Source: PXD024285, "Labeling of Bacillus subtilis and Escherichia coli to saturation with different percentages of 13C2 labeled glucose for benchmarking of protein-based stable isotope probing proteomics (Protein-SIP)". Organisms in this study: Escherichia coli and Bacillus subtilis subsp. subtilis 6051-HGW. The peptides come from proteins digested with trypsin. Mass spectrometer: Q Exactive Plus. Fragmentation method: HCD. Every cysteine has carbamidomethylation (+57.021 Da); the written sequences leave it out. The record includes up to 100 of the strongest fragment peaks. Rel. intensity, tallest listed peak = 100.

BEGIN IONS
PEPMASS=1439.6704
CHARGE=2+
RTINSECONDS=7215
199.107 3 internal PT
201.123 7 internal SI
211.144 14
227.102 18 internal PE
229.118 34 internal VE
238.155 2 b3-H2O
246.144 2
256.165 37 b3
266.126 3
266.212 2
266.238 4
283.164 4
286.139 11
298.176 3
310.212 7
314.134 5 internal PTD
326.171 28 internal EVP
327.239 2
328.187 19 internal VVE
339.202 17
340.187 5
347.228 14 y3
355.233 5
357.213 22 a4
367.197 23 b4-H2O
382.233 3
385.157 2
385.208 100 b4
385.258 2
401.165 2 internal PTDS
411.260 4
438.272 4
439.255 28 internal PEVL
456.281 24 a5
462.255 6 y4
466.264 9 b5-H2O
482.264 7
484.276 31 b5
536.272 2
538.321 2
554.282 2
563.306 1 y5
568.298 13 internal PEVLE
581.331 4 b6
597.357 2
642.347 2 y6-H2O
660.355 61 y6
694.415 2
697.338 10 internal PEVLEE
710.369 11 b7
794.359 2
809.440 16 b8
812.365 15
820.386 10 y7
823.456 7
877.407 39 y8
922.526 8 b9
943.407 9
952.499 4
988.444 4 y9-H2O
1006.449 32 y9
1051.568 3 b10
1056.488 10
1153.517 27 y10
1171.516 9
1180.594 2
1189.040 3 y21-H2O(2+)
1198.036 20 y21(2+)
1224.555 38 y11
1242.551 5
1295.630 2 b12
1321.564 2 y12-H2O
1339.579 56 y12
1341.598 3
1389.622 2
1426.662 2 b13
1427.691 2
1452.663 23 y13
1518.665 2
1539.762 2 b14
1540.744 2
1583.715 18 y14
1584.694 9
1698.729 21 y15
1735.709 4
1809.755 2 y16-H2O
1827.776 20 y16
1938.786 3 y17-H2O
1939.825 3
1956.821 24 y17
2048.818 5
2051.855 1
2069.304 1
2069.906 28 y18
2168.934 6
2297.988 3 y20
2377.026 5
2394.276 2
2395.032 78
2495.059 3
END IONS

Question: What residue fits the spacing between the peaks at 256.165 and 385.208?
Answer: For a gap of 129.043, the match is glutamate (E), with residue mass 129.043.

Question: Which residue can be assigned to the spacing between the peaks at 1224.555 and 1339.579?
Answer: Gap of 115.024 observed, consistent with residue mass 115.027 for aspartate (D).

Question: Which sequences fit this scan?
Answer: GVVEVPEVLEEDMIDAFEGCPTDSIK 99%

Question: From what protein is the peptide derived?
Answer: Ferredoxin (fer, P50727, Bacillus subtilis), residues 43 to 68.

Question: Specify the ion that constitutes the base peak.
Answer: At m/z 385.208: b4, corresponding to the first 4 residues (GVVE), charge 1+.

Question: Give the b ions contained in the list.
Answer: b3, b4, b5, b6, b7, b8, b9, b10, b12, b13 and b14.

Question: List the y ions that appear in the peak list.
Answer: y3, y4, y5, y6, y7, y8, y9, y10, y11, y12, y13, y14, y15, y16, y17, y18, y20 and y21.